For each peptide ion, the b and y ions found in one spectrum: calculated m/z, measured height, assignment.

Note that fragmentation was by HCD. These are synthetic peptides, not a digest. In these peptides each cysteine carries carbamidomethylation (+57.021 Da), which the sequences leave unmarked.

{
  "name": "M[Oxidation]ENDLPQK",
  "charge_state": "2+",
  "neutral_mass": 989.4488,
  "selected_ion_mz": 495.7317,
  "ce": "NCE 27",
  "m_z": [372.224,714.378,506.155,485.308,277.085,147.113,619.239,843.421,600.335,275.171,391.128,716.292,357.693],
  "intensity": [1000,487,242,227,207,193,187,157,146,73,66,14,8],
  "assignment": ["y3","y6","b4","y4","b2","y1","b5","y7","y5","y2","b3","b6","y6²⁺"]
}

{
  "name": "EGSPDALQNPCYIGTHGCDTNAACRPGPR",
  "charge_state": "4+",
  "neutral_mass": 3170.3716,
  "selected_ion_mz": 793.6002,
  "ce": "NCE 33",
  "m_z": [863.878,1130.494,753.998,1001.952,920.420,716.314,784.844,550.275,1081.968,835.368,1187.515,426.246,721.647,187.071,576.255,1099.542,613.949,792.013,687.804,523.565,912.406,371.156,175.119,668.304,274.103,607.788,834.699,798.363,557.248,272.172],
  "intensity": [1000,808,679,599,507,435,331,258,214,203,202,146,128,123,113,103,101,97,81,78,75,60,60,37,28,27,25,23,21,20],
  "assignment": ["y16²⁺","y20²⁺","y20³⁺","y18²⁺","y17²⁺","y13²⁺","y14²⁺","y10²⁺","y19²⁺","y15²⁺","y21²⁺","y4","y19³⁺","b2","y16³⁺","y10","y17³⁺","y21³⁺","y12²⁺","y14³⁺","b9","b4","y1","y18³⁺","b3","y11²⁺","y22³⁺","b8","y15³⁺","y2"]
}

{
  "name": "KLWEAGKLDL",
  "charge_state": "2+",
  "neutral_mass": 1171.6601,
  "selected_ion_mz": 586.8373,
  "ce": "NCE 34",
  "m_z": [931.488,685.367,616.366,247.129,242.186,545.329,521.290,813.462,745.409,488.308,428.266,1044.572,463.777,628.345,132.102,557.308,926.546,360.213,1041.573,466.248],
  "intensity": [1000,879,808,640,598,559,501,472,466,302,301,270,243,204,188,169,162,100,79,34],
  "assignment": ["y8","b6","y6","y2","b2","y5","b9²⁺","b7","y7","y4","b3","y9","b8²⁺","b5","y1","b4","b8","y3","b9","y8²⁺"]
}

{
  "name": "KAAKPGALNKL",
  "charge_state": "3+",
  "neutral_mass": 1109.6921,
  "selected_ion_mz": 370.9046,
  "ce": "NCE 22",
  "m_z": [491.806,132.102,490.306,712.435,456.287,356.721,200.139,426.259,420.769,399.271,271.176,260.197,851.510,374.240,487.324,615.382,369.237,312.695,558.361,248.666,737.467,277.176,244.166,624.383,279.684],
  "intensity": [1000,260,237,194,187,184,102,97,77,75,51,49,47,43,39,35,28,25,23,17,16,12,8,7,4],
  "assignment": ["y10²⁺","y1","b10²⁺","y7","y9²⁺","y7²⁺","b2","b9²⁺","y8²⁺","b4","b3","y2","b9","y3","y4","y6","b8²⁺","b7²⁺","y5","b5²⁺","b8","b6²⁺","y4²⁺","b7","y5²⁺"]
}

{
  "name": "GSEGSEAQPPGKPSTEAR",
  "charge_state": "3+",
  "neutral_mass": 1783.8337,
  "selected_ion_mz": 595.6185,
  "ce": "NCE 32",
  "m_z": [520.280,756.376,1039.553,660.331,684.349,727.865,471.754,145.061,619.828,942.500,246.156,274.103,820.897,845.448,175.119,584.309,330.669,563.278,331.125,1167.612,418.157,547.199],
  "intensity": [1000,322,309,216,132,131,110,96,86,86,83,51,47,24,20,20,17,12,12,11,10,8],
  "assignment": ["y10²⁺","y15²⁺","y10","y6","y13²⁺","y14²⁺","y9²⁺","b2","y12²⁺","y9","y2","b3","y16²⁺","y8","y1","y11²⁺","y6²⁺","y5","b4","y11","b5","b6"]
}

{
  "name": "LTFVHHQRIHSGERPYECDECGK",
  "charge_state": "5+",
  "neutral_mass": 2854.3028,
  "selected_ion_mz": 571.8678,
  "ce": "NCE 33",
  "m_z": [753.332,799.019,707.646,147.113,204.134,364.165,215.139,832.042,493.208,793.814,664.960,768.265,750.298,608.234,862.344,510.280,1157.424],
  "intensity": [1000,660,331,294,265,245,228,225,210,114,97,84,64,57,52,39,31],
  "assignment": ["y18³⁺","y19³⁺","y17³⁺","y1","y2","y3","b2","y20³⁺","y4","y13²⁺","y16³⁺","y6","y12²⁺","y5","y14²⁺","b8²⁺","y9"]
}

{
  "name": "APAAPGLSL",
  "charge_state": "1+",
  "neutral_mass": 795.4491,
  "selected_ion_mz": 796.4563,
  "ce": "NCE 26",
  "m_z": [486.292,578.330,557.329,311.171,665.362,240.134,725.419,465.246,408.224,169.097,332.218,628.366,219.134,389.239],
  "intensity": [1000,190,131,87,74,52,29,28,26,13,8,7,5,5],
  "assignment": ["y5","b7","y6","b4","b8","b3","y8","b6","b5","b2","y3","y7","y2","y4"]
}

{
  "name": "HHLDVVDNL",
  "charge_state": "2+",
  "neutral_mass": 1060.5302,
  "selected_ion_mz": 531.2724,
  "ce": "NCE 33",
  "m_z": [602.305,275.125,503.236,816.400,701.373,246.145,132.102,408.704,930.443,301.656,388.209,252.122,351.190,361.172],
  "intensity": [1000,409,393,288,233,138,135,122,109,101,97,81,48,44],
  "assignment": ["b5","b2","b4","b7","b6","y2","y1","b7²⁺","b8","b5²⁺","b3","b4²⁺","b6²⁺","y3"]
}

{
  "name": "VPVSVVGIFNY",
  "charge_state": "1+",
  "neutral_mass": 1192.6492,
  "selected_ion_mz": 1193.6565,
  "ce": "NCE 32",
  "m_z": [383.229,482.297,638.387,197.128,581.366,296.197,751.471,296.124,443.193,712.366,898.540,1012.583,613.298,556.277,182.081,1094.588],
  "intensity": [1000,941,429,427,261,212,118,85,82,45,26,10,9,7,6,6],
  "assignment": ["b4","b5","b7","b2","b6","b3","b8","y2","y3","y6","b9","b10","y5","y4","y1","y10"]
}

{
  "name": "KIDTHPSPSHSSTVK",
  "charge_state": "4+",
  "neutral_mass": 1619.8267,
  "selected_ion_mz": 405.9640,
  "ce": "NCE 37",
  "m_z": [147.113,521.293,421.722,842.437,246.181,595.320,745.384,465.238,434.261,658.352,329.680,347.229,929.469,373.196,1026.521,357.213,390.206,513.764,199.111,458.261,482.248,367.521,242.186,342.845,298.164,396.532,388.532,550.778,779.405,249.133],
  "intensity": [1000,656,524,372,328,318,309,277,272,249,223,201,151,145,138,121,98,88,59,54,51,43,43,35,31,30,26,24,23,20],
  "assignment": ["y1","y5","y8²⁺","y8","y2","b5","y7","y9²⁺","y4","y6","y6²⁺","y3","y9","y7²⁺","y10","b3","b7²⁺","y10²⁺","b5³⁺","b4","b9²⁺","b10³⁺","b2","y10³⁺","b5²⁺","b11³⁺","y11³⁺","b10²⁺","b7","y7³⁺"]
}

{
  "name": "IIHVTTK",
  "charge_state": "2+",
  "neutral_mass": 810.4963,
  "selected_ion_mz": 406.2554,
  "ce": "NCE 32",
  "m_z": [585.336,698.420,232.155,227.175,147.113],
  "intensity": [1000,333,109,86,51],
  "assignment": ["y5","y6","b4²⁺","b2","y1"]
}

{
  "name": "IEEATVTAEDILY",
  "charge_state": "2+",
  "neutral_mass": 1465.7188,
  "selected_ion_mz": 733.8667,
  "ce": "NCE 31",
  "m_z": [295.165,182.081,1059.484,643.330,243.134,372.177,744.377,544.261,815.415,443.214,944.457,1172.568],
  "intensity": [1000,918,747,608,459,299,245,224,165,163,149,57],
  "assignment": ["y2","y1","b10","b6","b2","b3","b7","b5","b8","b4","b9","b11"]
}

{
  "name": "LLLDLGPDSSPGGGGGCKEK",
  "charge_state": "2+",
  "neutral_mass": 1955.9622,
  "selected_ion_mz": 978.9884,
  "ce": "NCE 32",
  "m_z": [946.441,227.175,1389.606,455.286,1332.585,1120.505,695.307,751.849,666.796,1033.473,865.904,809.362,1502.690,849.388,1617.717,340.259,735.345,792.367,625.392,1235.532,678.324,568.370,922.446,276.155,621.302,560.756,1730.801,473.724,404.250,564.281,147.113,837.472,1011.536],
  "intensity": [1000,690,679,626,499,316,254,246,211,198,190,130,116,98,97,86,86,74,74,69,69,55,55,45,43,40,40,36,35,34,33,30,27],
  "assignment": ["y10","b2","y15","b4","y14","y12","y15²⁺","y16²⁺","y14²⁺","y11","y18²⁺","y17²⁺","y16","y9","y17","b3","y7","y8","b6","y13","y6","b5","y19²⁺","y2","y5","y12²⁺","y18","y10²⁺","y3","y4","y1","b8","b10"]
}

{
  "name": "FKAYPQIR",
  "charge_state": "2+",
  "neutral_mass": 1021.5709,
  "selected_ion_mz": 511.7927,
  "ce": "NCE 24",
  "m_z": [747.415,513.314,276.171,676.378,438.259,347.208,510.271,175.119,875.510,848.466,416.262,257.161,288.203],
  "intensity": [1000,354,336,242,219,98,81,21,15,5,5,3,3],
  "assignment": ["y6","y4","b2","y5","y7²⁺","b3","b4","y1","y7","b7","y3","y4²⁺","y2"]
}